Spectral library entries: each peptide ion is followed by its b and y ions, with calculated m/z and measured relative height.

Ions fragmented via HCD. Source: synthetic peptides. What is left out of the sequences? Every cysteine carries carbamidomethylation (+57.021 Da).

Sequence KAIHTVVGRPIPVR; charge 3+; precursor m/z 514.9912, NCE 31
175.119=14 <y1>
186.124=4 <y3 2+>
200.139=6 <b2>
276.169=1 <b5 2+>
313.223=10 <b3>
371.240=4 <y3>
375.237=1 <b7 2+>
397.753=3 <y7 2+>
447.288=5 <y8 2+>
450.282=8 <b4>
481.798=11 <b9 2+>
496.822=13 <y9 2+>
547.346=60 <y10 2+>
551.330=2 <b5>
581.377=17 <y5>
586.867=1 <b11 2+>
615.875=100 <y11 2+>
650.398=3 <b6>
672.417=63 <y12 2+>
684.927=6 <b13 2+>
707.936=74 <y13 2+>

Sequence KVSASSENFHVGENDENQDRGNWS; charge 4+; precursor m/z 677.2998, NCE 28
106.050=24 <y1>
228.171=13 <b2>
292.129=11 <y2>
488.715=3 <y8 2+>
544.262=17 <b10 2+>
560.304=3 <b6>
593.796=11 <b11 2+>
619.295=4 <y5>
622.307=4 <b12 2+>
658.293=8 <b18 3+>
673.284=19 <y17 3+>
686.828=16 <b13 2+>
734.322=12 <y6>
743.850=13 <b14 2+>
767.676=8 <b21 3+>
801.363=47 <b15 2+>
805.690=100 <b22 3+>
862.380=19 <y7>
865.884=20 <b16 2+>
867.716=16 <b23 3+>
922.906=6 <b17 2+>
950.458=7 <b9>
976.423=10 <y8>
1087.517=4 <b10>

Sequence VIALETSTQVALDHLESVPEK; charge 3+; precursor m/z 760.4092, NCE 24
147.113=1 <y1>
213.160=43 <b2>
284.197=31 <b3>
373.208=21 <y3>
397.281=8 <b4>
469.751=1 <y8 2+>
472.277=1 <y4>
526.324=5 <b5>
527.264=1 <y9 2+>
559.309=2 <y5>
583.806=1 <y10 2+>
619.325=2 <y11 2+>
627.371=2 <b6>
668.859=2 <y12 2+>
688.351=2 <y6>
714.403=1 <b7>
732.888=3 <y13 2+>
783.412=7 <y14 2+>
801.435=1 <y7>
826.928=17 <y15 2+>
877.452=39 <y16 2+>
938.494=2 <y8>
941.973=51 <y17 2+>
943.509=1 <b9>
998.515=31 <y18 2+>
1034.034=100 <y19 2+>
1042.578=1 <b10>
1053.521=3 <y9>
1090.576=2 <y20 2+>
1166.605=3 <y10>
1237.642=4 <y11>
1336.711=2 <y12>
1464.769=1 <y13>
1565.817=1 <y14>

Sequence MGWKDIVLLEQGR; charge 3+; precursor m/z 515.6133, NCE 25
175.119=2 <y1>
180.603=1 <y3 2+>
189.069=2 <b2>
232.140=8 <y2>
245.124=2 <y4 2+>
301.666=18 <y5 2+>
309.639=1 <b5 2+>
358.208=17 <y6 2+>
360.199=33 <y3>
366.181=3 <b6 2+>
375.149=2 <b3>
407.743=1 <y7 2+>
415.715=10 <b7 2+>
472.257=11 <b8 2+>
489.242=100 <y4>
503.243=2 <b4>
528.799=4 <b9 2+>
585.846=2 <y10 2+>
602.326=95 <y5>
618.270=5 <b5>
678.885=3 <y11 2+>
707.396=12 <y12 2+>
715.410=54 <y6>
731.354=34 <b6>
814.478=3 <y7>
830.423=61 <b7>
943.507=39 <b8>
1042.589=1 <y9>
1056.591=3 <b9>
1185.634=1 <b10>

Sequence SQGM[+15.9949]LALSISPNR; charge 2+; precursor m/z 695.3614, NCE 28
175.119=5 <y1>
216.098=42 <b2>
273.119=20 <b3>
289.162=2 <y2>
386.215=42 <y3>
420.155=27 <b4>
473.247=86 <y4>
485.788=1 <y9 2+>
533.239=14 <b5>
587.816=4 <y11 2+>
604.276=18 <b6>
651.845=3 <y12 2+>
673.363=100 <y6>
717.360=12 <b7>
786.447=86 <y7>
804.392=5 <b8>
857.484=80 <y8>
917.476=4 <b9>
970.568=40 <y9>
1004.508=3 <b10>
1117.603=7 <y10>
1174.625=44 <y11>

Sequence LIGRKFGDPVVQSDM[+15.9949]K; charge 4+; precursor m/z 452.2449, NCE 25
147.113=3 <y1>
227.175=8 <b2>
248.607=2 <y4 2+>
284.197=1 <b3>
284.700=24 <b5 2+>
294.148=16 <y2>
296.508=2 <b8 3+>
312.637=4 <y5 2+>
328.859=7 <b9 3+>
361.882=1 <b10 3+>
362.171=5 <y6 2+>
386.745=1 <b7 2+>
409.175=5 <y3>
444.259=16 <b8 2+>
460.231=1 <y8 2+>
492.785=29 <b9 2+>
496.207=37 <y4>
527.268=1 <y14 3+>
542.319=100 <b10 2+>
564.963=1 <y15 3+>
568.393=1 <b5>
591.853=27 <b11 2+>
624.266=21 <y5>
655.883=1 <b12 2+>
715.461=1 <b6>
723.334=9 <y6>
772.483=1 <b7>
887.510=5 <b8>
1083.631=1 <b10>

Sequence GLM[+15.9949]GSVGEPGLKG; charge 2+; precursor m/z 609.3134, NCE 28
171.113=21 <b2>
204.134=20 <y2>
317.218=2 <y3>
318.148=22 <b3>
374.240=4 <y4>
375.170=6 <b4>
378.716=1 <y8 2+>
462.202=7 <b5>
471.293=100 <y5>
524.261=34 <y11 2+>
561.270=3 <b6>
580.803=3 <y12 2+>
600.335=9 <y6>
618.292=1 <b7>
657.357=59 <y7>
747.334=5 <b8>
756.425=33 <y8>
843.457=20 <y9>
900.479=83 <y10>
1014.492=3 <b11>
1047.514=16 <y11>

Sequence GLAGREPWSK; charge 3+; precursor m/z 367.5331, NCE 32
147.113=65 <y1>
171.113=42 <b2>
228.140=1 <b5 2+>
234.145=81 <y2>
259.142=1 <y4 2+>
401.714=1 <y6 2+>
420.224=9 <y3>
430.225=22 <y7 2+>
455.272=1 <b5>
465.743=100 <y8 2+>
517.277=14 <y4>
522.285=1 <y9 2+>
646.320=2 <y5>
859.442=3 <y7>

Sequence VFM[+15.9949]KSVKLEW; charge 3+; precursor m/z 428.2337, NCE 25
205.097=16 <y1>
247.144=5 <b2>
261.641=1 <b4 2+>
305.157=1 <b5 2+>
334.140=1 <y2>
394.180=1 <b3>
418.739=1 <b7 2+>
445.261=2 <y7 2+>
447.224=1 <y3>
475.281=2 <b8 2+>
518.778=27 <y8 2+>
522.274=1 <b4>
539.802=9 <b9 2+>
575.319=7 <y4>
592.313=100 <y9 2+>
609.307=2 <b5>
674.387=3 <y5>
708.375=1 <b6>
761.419=6 <y6>
836.470=1 <b7>
889.514=9 <y7>

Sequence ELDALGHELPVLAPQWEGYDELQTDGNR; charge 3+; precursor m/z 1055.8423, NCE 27
175.119=3 <y1>
289.162=2 <y2>
346.183=20 <y3>
358.161=1 <b3>
429.198=2 <b4>
461.210=9 <y4>
489.748=2 <b9 2+>
538.275=10 <b10 2+>
562.258=23 <y5>
587.809=12 <b11 2+>
644.351=10 <b12 2+>
679.869=7 <b13 2+>
690.317=20 <y6>
698.802=1 <y12 2+>
728.396=1 <b14 2+>
736.362=4 <b7>
791.842=7 <y13 2+>
803.401=12 <y7>
855.871=2 <y14 2+>
865.405=13 <b8>
885.465=5 <b16 2+>
904.398=100 <y15 2+>
932.443=13 <y8>
939.916=18 <y16 2+>
949.986=2 <b17 2+>
978.489=45 <b9>
978.497=45 <b18 2+>
996.458=2 <y17 2+>
1047.470=20 <y9>
1060.028=1 <b19 2+>
1075.542=1 <b10>
1094.519=3 <y19 2+>
1174.610=27 <b11>
1182.063=1 <b21 2+>
1210.533=9 <y10>
1238.605=1 <b22 2+>
1267.555=42 <y11>
1287.694=24 <b12>
1302.635=1 <b23 2+>
1312.622=1 <y23 2+>
1358.731=76 <b13>
1396.598=18 <y12>
1582.677=14 <y13>
1710.735=2 <y14>
1769.922=1 <b16>
1807.788=14 <y15>
1878.825=2 <y16>
1898.965=1 <b17>